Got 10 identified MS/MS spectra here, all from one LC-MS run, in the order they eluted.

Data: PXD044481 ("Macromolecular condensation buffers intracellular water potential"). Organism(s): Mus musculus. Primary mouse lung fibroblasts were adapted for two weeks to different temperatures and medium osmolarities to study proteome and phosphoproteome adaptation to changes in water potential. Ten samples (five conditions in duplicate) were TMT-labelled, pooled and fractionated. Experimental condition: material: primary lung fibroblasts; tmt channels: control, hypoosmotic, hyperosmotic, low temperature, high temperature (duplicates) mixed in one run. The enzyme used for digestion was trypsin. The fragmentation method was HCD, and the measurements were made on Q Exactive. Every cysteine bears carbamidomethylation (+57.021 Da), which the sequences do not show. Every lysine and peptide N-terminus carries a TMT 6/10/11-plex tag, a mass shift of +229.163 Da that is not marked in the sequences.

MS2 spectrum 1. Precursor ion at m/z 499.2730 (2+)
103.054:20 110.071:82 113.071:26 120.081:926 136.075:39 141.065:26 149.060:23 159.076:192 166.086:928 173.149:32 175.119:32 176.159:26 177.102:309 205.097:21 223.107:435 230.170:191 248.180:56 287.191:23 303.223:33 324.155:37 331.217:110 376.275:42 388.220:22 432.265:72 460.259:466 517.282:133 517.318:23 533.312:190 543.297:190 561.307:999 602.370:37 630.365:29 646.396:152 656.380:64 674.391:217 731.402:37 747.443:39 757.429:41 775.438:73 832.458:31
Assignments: y1 at 166.086, y2 at 223.107, y3 at 324.155, b1 at 331.217, b2 at 460.259, b3 at 561.307, b4 at 674.391, b5 at 775.438, b6 at 832.458, y2-H2O at 205.097, b3-H2O at 543.297, b4-H2O at 656.380, b5-H2O at 757.429, a1 at 303.223, a2 at 432.265, a3 at 533.312, a4 at 646.396, a5 at 747.443, internal-TG-H2O at 141.065, internal-TG at 159.076, immonium F at 120.081, tag ion at 230.170
First choice: TETITGF
Confidence: 0.99

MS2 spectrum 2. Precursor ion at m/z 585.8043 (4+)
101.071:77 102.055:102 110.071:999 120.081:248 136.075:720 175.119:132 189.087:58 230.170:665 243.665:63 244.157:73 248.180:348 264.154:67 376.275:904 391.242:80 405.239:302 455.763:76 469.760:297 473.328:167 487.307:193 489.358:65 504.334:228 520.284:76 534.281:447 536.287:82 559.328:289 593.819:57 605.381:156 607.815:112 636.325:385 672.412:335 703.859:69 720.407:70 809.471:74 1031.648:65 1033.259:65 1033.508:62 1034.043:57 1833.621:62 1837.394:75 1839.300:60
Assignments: y1 at 376.275, y2 at 504.334, y3 at 605.381, y4 at 720.407, b3 at 559.328, b4 at 672.412, b5 at 809.471, b5^2+ at 405.239, b6^2+ at 469.760, b7^2+ at 534.281, b8^2+ at 607.815, b9^2+ at 636.325, y2-NH3 at 487.307, y2-NH3^2+ at 244.157, immonium Q at 101.071, immonium E at 102.055, immonium H at 110.071, immonium F at 120.081, immonium Y at 136.075, tag ion at 230.170
First choice: SLELHEEFGYNADTQK at M+1
Confidence: 0.99

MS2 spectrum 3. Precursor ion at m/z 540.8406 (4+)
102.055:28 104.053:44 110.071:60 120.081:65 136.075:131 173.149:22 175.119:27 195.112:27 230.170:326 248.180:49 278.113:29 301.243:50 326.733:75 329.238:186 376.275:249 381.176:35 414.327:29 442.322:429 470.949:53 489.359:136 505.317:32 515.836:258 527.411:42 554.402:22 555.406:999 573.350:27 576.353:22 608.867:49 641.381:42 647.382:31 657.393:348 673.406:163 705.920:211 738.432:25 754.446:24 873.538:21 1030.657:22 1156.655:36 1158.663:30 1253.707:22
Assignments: y1 at 376.275, y2 at 505.317, y3 at 576.353, y4 at 673.406, y5 at 1030.657, y5^2+ at 515.836, y6^2+ at 573.350, y7^2+ at 608.867, y8^2+ at 657.393, y9^2+ at 705.920, y9^3+ at 470.949, y10^2+ at 754.446, b1 at 329.238, b2 at 442.322, b3 at 555.406, a1 at 301.243, a2 at 414.327, a3 at 527.411, internal-PP at 195.112, internal-PPAD at 381.176, internal-PADK at 641.381, internal-PPADK at 738.432, immonium E at 102.055, tag ion at 230.170
First choice: VLLPPPPADKPAEK at M+1
Confidence: 0.99

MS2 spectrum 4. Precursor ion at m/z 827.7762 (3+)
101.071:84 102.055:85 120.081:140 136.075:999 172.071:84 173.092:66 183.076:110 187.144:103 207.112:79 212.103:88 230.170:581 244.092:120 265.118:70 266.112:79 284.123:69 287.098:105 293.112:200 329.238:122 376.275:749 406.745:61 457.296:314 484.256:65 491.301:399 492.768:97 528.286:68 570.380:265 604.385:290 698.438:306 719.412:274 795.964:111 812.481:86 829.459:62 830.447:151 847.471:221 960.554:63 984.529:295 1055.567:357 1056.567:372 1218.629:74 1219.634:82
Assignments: y1 at 376.275, y2 at 491.301, y3 at 604.385, y4 at 719.412, y5 at 847.471, y6 at 960.554, b1 at 329.238, b2 at 457.296, b3 at 570.380, b4 at 698.438, b5 at 812.481, b7 at 984.529, b8 at 1055.567, b9 at 1218.629, y5-H2O at 829.459, y5-NH3 at 830.447, internal-NG at 172.071, internal-AT at 173.092, internal-QD at 244.092, internal-YE-CO at 265.118, internal-NGD at 287.098, internal-YE at 293.112, immonium Q at 101.071, immonium E at 102.055, immonium Y at 136.075, tag ion at 230.170, b8 13C at 1056.567, b9 13C at 1219.634
First choice: VQLQNGDAYEATIQDIDK at M+2
Confidence: 0.99

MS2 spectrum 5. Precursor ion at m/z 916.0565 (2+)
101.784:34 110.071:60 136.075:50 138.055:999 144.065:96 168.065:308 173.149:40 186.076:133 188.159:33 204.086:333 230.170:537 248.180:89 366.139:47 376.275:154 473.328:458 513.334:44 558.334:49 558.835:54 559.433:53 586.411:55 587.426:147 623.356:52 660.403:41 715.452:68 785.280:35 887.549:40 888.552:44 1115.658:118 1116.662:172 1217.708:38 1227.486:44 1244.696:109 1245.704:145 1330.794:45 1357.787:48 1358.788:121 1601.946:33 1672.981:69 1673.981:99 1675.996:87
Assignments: y1 at 376.275, y2 at 473.328, y3 at 586.411, y4 at 715.452, b1 at 587.426, b3 at 887.549, b5 at 1115.658, b5^2+ at 558.334, b6 at 1244.696, b7 at 1357.787, a1 at 559.433, tag ion at 230.170, b5^2+ 13C at 558.835, b3 13C at 888.552, b5 13C at 1116.662, b6 13C at 1245.704, b7 13C at 1358.788
First choice: KWNLDELPK at M+1
Confidence: 0.99

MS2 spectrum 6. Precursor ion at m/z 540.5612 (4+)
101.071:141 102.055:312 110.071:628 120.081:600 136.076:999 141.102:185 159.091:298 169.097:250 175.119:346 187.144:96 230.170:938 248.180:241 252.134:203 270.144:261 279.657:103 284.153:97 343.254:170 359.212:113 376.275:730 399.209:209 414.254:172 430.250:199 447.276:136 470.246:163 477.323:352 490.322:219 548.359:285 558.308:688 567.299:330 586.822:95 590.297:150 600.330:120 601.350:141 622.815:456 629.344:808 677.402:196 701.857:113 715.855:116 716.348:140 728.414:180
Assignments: y1 at 376.275, y2 at 477.323, y3 at 548.359, y4 at 677.402, b1 at 359.212, b2 at 430.250, b3 at 558.308, b4 at 629.344, b5 at 728.414, a4 at 601.350, internal-PAT-H2O at 252.134, internal-PAT at 270.144, immonium Q at 101.071, immonium E at 102.055, tag ion at 230.170
First choice: EAQAVPATLQELEATK at M+2
Confidence: 0.99

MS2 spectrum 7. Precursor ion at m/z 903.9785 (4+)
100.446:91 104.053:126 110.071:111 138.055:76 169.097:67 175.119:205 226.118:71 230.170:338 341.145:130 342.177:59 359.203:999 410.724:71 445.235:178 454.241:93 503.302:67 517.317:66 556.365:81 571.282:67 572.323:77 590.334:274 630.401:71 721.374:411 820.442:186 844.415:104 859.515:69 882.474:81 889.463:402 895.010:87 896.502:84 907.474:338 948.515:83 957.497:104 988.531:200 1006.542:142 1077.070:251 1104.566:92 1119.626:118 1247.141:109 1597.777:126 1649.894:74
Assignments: y1 at 175.119, y3 at 359.203, y5 at 571.282, y8 at 844.415, y9 at 957.497, y10 at 1104.566, y14 at 1597.777, y17^2+ at 1077.070, y20^2+ at 1247.141, b3 at 503.302, b4 at 590.334, b5 at 721.374, b6 at 820.442, b7 at 907.474, b8 at 1006.542, b9 at 1119.626, y3-NH3 at 342.177, b4-H2O at 572.323, b7-H2O at 889.463, b8-H2O at 988.531, internal-PQ at 226.118, internal-PQD at 341.145, internal-PTK at 556.365, internal-PQDPTK at 896.502, immonium M at 104.053, immonium H at 110.071, tag ion at 230.170
First choice: TTASMVSVLPQDPTKPCVHFLTATPDPSR at M+1
Confidence: 0.99

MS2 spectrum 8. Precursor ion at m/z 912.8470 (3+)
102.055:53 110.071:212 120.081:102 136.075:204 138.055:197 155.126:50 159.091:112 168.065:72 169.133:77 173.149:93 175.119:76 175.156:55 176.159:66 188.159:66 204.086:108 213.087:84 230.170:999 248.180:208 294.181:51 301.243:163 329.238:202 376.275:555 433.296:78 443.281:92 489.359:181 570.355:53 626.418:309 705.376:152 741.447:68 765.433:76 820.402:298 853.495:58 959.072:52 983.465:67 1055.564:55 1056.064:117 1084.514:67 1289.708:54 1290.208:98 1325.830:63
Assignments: y1 at 376.275, y2 at 489.359, y3 at 626.418, y4 at 741.447, y8 at 1325.830, b1 at 329.238, b2 at 443.281, b4 at 705.376, b5 at 820.402, b6 at 983.465, b7 at 1084.514, b15^2+ at 1055.564, a1 at 301.243, immonium H at 110.071, immonium F at 120.081, immonium Y at 136.075, tag ion at 230.170, b15^2+ 13C at 1056.064
First choice: VNFDDYTVNLGGLKDHIK at M+1
Confidence: 0.90
Other possibilities: VNFDDYTVN(+0.98)LGGLKDHIK (0.10)
Either deamidation, or the instrument picked a heavier isotope.

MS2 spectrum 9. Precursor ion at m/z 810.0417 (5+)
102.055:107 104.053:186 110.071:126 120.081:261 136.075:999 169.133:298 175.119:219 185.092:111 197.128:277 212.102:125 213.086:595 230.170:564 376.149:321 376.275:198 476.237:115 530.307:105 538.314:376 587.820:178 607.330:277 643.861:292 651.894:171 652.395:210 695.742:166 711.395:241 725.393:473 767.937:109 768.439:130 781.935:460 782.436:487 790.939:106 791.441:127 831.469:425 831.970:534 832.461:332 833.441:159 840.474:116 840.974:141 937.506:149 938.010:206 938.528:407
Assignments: y1 at 175.119, y5 at 607.330, y9^2+ at 651.894, y11^2+ at 790.939, y12^2+ at 840.474, y14^2+ at 938.528, b2 at 476.237, b5^2+ at 538.314, b7^2+ at 643.861, b8^2+ at 725.393, b9^2+ at 781.935, b10^2+ at 831.469, b12^2+ at 937.506, internal-VP-CO at 169.133, internal-PD-CO at 185.092, internal-VP at 197.128, internal-PN at 212.102, internal-PD at 213.086, internal-PDY at 376.149, immonium E at 102.055, immonium M at 104.053, immonium H at 110.071, immonium Y at 136.075, tag ion at 230.170, y9^2+ 13C at 652.395, b9^2+ 13C at 782.436, y11^2+ 13C at 791.441, b10^2+ 13C at 831.970, y12^2+ 13C at 840.974, b12^2+ 13C at 938.010
First choice: MDLEKPNYIVPDYMPVVYDKLPQPPTHR at M+3
Confidence: 0.90

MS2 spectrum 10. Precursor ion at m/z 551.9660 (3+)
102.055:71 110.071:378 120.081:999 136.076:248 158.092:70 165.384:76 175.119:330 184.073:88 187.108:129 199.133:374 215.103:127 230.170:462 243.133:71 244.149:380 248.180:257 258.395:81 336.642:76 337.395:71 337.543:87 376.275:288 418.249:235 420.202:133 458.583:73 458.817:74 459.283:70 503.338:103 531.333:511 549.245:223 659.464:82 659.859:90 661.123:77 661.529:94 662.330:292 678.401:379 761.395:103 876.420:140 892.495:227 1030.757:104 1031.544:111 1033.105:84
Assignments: y1 at 175.119, y3 at 420.202, y4 at 549.245, y5 at 662.330, y6 at 761.395, y7 at 876.420, b2 at 418.249, b3 at 531.333, b4 at 678.401, b6 at 892.495, y1-NH3 at 158.092, a3 at 503.338, internal-VD-CO at 187.108, internal-VD at 215.103, internal-LE at 243.133, immonium E at 102.055, immonium F at 120.081, tag ion at 230.170
First choice: STLFVDVLENMR at M+1
Confidence: 0.99